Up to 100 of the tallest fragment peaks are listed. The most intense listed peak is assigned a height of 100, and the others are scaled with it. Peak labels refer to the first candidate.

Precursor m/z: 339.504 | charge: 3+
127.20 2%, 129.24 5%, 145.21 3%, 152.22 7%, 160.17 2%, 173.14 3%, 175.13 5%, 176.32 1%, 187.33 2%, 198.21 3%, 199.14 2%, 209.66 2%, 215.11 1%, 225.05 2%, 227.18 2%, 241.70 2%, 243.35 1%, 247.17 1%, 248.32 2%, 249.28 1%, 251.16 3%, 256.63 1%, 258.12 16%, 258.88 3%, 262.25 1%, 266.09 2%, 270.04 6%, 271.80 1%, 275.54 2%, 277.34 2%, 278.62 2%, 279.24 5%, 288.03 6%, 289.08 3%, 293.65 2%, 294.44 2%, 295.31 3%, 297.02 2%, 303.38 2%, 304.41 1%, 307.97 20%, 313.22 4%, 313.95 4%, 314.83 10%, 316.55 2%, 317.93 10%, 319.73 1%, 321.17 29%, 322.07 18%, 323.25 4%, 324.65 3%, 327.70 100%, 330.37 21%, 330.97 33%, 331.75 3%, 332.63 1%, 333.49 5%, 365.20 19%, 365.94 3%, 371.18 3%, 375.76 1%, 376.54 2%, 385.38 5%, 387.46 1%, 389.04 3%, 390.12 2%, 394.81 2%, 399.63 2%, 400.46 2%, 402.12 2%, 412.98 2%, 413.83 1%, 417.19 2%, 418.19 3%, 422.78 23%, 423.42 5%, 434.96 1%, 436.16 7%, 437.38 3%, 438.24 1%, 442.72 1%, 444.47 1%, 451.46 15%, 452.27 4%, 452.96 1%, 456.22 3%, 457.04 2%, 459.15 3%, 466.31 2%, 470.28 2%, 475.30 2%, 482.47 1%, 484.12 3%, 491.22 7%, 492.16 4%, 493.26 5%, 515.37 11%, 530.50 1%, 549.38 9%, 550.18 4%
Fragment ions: 173.14 = b2, 258.12 = y4 2+, 288.03 = b3, 314.83 = y5 2+, 365.20 = y6 2+, 389.04 = b4, 418.19 = y3, 422.78 = y7 2+, 451.46 = y8 2+, 515.37 = y4
Putative peptide: DGDTLPDRK
Conf.: confident, 99%
Modified residues: none
Formula: C41H69N13O17
Calculated mass: 1015.4934 Da
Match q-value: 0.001
Order not shown by the fragments: D7-K9

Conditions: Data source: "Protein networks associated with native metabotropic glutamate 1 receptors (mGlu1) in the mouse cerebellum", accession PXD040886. Sample species: Mus musculus. Sample conditions: material: cerebellum; treatment: immunoprecipitation with anti-mGlu1α antibody. Protein digestion was performed with trypsin. The spectra come from LTQ Orbitrap, and fragmentation was by CID. The fragment scans are low resolution (about ±0.5 m/z).